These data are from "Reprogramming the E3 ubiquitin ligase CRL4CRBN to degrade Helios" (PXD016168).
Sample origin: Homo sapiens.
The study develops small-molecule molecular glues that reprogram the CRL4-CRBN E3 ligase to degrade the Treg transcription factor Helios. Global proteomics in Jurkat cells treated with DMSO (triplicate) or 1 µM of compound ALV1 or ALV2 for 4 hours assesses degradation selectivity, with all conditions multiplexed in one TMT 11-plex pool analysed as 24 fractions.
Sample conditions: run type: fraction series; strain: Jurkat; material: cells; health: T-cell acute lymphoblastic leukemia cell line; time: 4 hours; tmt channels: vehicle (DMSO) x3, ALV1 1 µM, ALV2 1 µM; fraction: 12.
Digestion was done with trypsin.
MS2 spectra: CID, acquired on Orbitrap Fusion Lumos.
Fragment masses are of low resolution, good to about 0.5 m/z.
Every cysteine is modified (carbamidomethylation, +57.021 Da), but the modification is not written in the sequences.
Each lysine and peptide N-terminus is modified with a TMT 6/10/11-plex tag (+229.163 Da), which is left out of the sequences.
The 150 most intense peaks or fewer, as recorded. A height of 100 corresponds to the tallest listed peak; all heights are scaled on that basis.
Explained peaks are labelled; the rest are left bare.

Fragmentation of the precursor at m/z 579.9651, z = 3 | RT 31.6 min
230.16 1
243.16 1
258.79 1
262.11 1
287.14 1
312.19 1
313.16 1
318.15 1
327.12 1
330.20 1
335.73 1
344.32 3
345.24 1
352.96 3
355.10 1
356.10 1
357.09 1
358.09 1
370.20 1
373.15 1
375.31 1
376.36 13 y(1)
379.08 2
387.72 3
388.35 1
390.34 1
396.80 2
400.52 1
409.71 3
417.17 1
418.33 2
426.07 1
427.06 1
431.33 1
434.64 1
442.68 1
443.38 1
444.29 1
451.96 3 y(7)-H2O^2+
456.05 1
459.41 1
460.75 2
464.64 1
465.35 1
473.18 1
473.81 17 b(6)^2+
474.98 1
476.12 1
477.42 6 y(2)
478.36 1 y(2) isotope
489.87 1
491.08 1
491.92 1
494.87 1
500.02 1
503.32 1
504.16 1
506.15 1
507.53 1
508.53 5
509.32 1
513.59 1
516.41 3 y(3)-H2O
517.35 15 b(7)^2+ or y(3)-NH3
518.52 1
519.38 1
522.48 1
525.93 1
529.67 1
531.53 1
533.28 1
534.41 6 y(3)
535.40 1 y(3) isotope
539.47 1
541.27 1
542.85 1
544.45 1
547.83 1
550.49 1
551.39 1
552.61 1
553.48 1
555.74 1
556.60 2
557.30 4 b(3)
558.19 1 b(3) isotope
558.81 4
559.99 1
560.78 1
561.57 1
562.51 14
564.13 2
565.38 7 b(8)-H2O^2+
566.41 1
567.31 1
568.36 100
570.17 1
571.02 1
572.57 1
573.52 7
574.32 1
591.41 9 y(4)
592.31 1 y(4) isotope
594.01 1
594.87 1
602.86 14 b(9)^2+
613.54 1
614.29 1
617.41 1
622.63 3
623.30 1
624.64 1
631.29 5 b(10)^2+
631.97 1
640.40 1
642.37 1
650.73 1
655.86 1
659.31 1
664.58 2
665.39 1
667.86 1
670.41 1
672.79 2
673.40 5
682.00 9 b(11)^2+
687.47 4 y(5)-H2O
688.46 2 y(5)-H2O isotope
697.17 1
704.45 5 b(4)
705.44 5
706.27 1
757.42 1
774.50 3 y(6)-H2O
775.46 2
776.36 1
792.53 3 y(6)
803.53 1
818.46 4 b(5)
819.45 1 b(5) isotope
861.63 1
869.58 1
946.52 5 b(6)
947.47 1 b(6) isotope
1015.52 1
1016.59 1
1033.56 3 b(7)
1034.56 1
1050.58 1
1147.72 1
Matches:
1. DPDFNQSNGGTK (99%)
Elemental formula: C68[13C]8H118N18[15N]2O26
Error: -0.0 ppm
Intensity explained: 38%
Bonds covered: 9 of 11
From protein: Ubiquitin carboxyl-terminal hydrolase 48 (USP48, Q86UV5)
Species: Homo sapiens
Order taken from the database: D1-D3